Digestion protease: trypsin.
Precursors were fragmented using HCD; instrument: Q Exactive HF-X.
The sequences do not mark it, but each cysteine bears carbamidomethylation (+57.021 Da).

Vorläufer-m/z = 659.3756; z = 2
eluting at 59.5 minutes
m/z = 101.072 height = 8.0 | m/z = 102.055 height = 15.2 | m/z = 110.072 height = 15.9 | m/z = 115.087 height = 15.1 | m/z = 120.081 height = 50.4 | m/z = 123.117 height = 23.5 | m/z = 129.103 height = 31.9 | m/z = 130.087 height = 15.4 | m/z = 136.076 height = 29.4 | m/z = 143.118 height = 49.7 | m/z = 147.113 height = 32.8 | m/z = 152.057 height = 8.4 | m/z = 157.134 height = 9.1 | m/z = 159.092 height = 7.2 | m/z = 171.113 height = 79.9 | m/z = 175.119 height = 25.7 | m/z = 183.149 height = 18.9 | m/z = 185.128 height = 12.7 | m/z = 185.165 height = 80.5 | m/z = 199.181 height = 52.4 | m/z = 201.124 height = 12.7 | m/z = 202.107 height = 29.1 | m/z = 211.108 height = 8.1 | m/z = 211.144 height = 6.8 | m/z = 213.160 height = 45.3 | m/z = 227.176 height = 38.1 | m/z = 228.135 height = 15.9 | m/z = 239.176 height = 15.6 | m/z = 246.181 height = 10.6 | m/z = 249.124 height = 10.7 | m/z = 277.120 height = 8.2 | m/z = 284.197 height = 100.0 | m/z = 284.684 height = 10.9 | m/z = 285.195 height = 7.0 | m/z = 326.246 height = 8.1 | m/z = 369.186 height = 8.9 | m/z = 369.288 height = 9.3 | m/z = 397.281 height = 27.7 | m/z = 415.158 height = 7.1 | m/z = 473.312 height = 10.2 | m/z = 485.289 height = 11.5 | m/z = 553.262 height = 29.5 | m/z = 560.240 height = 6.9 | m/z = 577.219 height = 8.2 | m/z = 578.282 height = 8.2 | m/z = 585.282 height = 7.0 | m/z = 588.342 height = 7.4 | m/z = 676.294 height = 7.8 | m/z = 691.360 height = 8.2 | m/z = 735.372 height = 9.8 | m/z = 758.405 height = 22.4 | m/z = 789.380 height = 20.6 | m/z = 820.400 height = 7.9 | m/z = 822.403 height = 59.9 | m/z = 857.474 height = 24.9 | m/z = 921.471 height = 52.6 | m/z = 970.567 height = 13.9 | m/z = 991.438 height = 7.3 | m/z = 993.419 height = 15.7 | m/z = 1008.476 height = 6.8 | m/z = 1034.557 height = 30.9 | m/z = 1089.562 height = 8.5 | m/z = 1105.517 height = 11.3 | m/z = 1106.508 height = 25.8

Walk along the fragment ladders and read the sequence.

The precursor's neutral mass is 1316.737 Da, given m/z 659.3756 and charge 2+.

Stepping through the y ions from the C-terminus, beginning from water plus a proton (19.018):
y1 147.113: +128.095 = K
y2 246.181: +99.068 = V
y4 473.312: +227.131 = a gap that fits A + R, or L/I + N, or Q + V (order open)
y5 588.342: +115.030 = D
y6 735.372: +147.030 = M(+15.99)
y7 822.403: +87.031 = S
y8 921.471: +99.068 = V
y9 1034.557: +113.086 = L/I
Delta mass, final y ion to intact peptide (MH+): 283.19 = unidentified residues

b series, reading in from the N-terminus, initial value a proton (1.007):
b2 171.113: +170.106 = a gap that fits A + V, or G + L/I (order open)
b3 284.197: +113.084 = L/I
b4 397.281: +113.084 = L/I

Together the steps give <170.106>LLVSM(+15.99)D<227.131>VK, with each open stretch written as its mass. Each L may be isoleucine.

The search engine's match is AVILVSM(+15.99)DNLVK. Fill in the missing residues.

170.106 = AV (calculated 170.106)
227.131 = NL (calculated 227.127)
Peptide mass: 1316.737 Da (calculated).

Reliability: 99%
Fragment ions:
147.113	y1
246.181	y2
473.312	y4
588.342	y5
735.372	y6
822.403	y7
921.471	y8
1034.557	y9
171.113	b2
284.197	b3
397.281	b4
129.103	y1-H2O
130.087	y1-NH3
758.405	y7-CH4SO
857.474	y8-CH4SO
143.118	a2
369.288	a4
326.246	int(VIL)